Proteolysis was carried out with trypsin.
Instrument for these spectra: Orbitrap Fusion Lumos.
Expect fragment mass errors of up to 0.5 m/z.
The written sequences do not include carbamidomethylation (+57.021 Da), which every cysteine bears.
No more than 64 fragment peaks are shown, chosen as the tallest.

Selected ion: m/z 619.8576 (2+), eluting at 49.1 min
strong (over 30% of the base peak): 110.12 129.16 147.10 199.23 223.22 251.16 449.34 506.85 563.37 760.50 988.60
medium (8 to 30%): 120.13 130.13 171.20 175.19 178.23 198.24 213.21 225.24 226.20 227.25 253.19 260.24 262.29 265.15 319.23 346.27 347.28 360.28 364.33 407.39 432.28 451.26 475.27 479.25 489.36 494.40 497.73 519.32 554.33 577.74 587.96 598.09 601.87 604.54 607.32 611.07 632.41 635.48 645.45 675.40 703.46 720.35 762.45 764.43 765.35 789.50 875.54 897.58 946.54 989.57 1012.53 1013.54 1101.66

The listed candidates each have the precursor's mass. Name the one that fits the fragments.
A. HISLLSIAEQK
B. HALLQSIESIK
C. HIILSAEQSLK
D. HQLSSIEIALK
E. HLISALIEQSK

Choose C, HIILSAEQSLK. Matched fragment ions of the b and y series: 10 for A, 5 for B, 15 for C, 3 for D and 10 for E.

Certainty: high
Ions assigned:
129.16 y1-H2O
147.10 y1
223.22 a2
251.16 b2
260.24 y2
346.27 b3-H2O
347.28 y3
364.33 b3
449.34 a4
475.27 y4
611.07 precursor-H2O 2+
635.48 b6
675.40 y6
762.45 y7
764.43 b7
875.54 y8
988.60 y9
989.57 y9 isotope
1101.66 y10